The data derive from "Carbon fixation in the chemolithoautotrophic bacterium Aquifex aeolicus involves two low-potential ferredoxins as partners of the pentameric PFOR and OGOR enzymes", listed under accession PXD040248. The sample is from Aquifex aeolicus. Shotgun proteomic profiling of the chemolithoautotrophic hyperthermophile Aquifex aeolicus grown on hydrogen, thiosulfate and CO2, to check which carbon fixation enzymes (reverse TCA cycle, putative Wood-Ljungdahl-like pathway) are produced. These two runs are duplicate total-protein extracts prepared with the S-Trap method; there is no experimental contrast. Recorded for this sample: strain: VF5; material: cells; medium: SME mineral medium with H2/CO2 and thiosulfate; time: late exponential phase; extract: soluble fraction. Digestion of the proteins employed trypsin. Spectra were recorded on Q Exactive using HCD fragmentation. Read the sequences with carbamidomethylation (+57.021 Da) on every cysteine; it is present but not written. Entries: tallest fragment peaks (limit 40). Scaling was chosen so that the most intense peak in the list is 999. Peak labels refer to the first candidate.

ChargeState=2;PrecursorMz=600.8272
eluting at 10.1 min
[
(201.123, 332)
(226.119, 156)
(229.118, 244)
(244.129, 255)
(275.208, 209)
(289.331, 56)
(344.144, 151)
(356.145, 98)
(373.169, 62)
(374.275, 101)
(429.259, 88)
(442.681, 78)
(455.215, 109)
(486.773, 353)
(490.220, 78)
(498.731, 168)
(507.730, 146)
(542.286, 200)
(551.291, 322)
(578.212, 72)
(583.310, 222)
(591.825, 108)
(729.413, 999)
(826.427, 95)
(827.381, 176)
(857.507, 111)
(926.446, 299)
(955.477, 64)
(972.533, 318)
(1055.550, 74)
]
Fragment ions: 275.208 (y2 +KK), 374.275 (y3 +V), 729.413 (y6 +PEE), 857.507 (y7 +K), 429.259 (y7²⁺), 972.533 (y8 +D), 486.773 (y8²⁺), 551.291 (y9²⁺ +E), 229.118 (b2 +VE), 344.144 (b3 +D), 827.381 (b7), 926.446 (b8 +V), 542.286 (y9-H2O²⁺), 455.215 (b4-NH3), 201.123 (a2), 591.825 (p-H2O²⁺), 244.129 (int. DK), 356.145 (int. PEE), 373.169 (int. EDK), 583.310 (int. PEEVK)
ID: VEDKPEEVKK - 99%
PTMs: none
Monoisotopic mass: 1199.6398 Da
Intensity explained: 83%
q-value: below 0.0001
Protein: 5,10-methylenetetrahydrofolate reductase (metF, O67422)
Location: 239-248
Protein's organism: Aquifex aeolicus
Neutral mass: 1199.640 Da
Stretches of unproven order: P5-E7